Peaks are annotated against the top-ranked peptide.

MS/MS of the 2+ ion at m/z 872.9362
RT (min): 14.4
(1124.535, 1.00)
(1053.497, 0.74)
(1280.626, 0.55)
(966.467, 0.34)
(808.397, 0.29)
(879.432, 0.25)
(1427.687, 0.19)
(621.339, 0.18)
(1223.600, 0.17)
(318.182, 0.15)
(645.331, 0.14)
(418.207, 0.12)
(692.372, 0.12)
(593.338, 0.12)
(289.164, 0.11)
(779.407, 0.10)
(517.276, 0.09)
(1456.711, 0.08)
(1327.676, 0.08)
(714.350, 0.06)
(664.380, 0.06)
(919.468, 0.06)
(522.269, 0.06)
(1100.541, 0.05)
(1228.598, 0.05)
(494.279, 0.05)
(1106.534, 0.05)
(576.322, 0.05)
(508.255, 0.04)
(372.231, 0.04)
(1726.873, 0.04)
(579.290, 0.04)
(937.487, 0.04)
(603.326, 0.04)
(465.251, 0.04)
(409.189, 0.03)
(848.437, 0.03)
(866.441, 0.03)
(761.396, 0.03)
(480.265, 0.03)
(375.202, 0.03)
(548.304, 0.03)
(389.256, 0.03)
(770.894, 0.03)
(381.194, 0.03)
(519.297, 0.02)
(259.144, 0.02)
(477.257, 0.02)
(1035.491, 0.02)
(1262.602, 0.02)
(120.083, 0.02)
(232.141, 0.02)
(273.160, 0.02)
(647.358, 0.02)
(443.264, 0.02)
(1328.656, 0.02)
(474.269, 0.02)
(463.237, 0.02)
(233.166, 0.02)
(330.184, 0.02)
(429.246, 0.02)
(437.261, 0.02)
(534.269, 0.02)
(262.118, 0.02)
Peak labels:
232.141 y2 +GR
289.164 y3 +G
418.207 y4 +E
517.276 y5 +V
645.331 y6 +Q
808.397 y7 +Y
879.432 y8 +A
966.467 y9 +S
1053.497 y10 +S
1124.535 y11 +A
1223.600 y12 +V
1280.626 y13 +G
1427.687 y14 +F
714.350 y14²⁺
770.894 y15²⁺ +I
318.182 b3 +GFI
465.251 b4 +F
522.269 b5 +G
621.339 b6 +V
692.372 b7 +A
779.407 b8 +S
866.441 b9 +S
937.487 b10 +A
1100.541 b11 +Y
1228.598 b12 +Q
1327.676 b13 +V
1456.711 b14 +E
1035.491 y10-H2O
1106.534 y11-H2O
1262.602 y13-H2O
603.326 b6-H2O
761.396 b8-H2O
848.437 b9-H2O
919.468 b10-H2O
494.279 a5
664.380 a7
375.202 int(FGVA)
120.083 imm. F
Ranked matches:
#1 GFIFGVASSAYQVEGGR: 99%
Modified residues: none; Theoretical neutral mass: 1743.8580 Da; Error: -0.1 ppm; Cleavages seen: 14 of 16; Protein: Myrosinase 1 (TGG1, P37702); Location: 46-62; Precursor neutral mass: 1743.858 Da

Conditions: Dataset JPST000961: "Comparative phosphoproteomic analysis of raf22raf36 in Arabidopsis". Sample origin: Arabidopsis thaliana. Proteolytic enzyme: trypsin. For these measurements the instrument was TripleTOF 5600.